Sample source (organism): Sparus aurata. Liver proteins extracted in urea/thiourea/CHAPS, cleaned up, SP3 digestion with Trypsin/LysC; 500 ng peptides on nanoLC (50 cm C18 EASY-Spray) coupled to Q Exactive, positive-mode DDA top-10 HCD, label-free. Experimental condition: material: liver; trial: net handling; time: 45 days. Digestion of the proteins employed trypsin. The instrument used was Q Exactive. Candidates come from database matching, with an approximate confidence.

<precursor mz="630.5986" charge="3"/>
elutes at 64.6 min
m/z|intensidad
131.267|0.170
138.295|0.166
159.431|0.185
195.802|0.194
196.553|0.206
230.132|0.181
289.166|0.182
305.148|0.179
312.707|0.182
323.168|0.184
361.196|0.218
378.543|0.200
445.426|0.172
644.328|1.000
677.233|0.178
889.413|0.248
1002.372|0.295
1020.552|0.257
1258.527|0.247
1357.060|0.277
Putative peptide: ASC[Carbamidomethyl]THTNNDMNPWWR
Confidence: 60%
Neutral mass: 1888.774 Da
Peak labels:
361.196 y2
644.328 y4
889.413 y6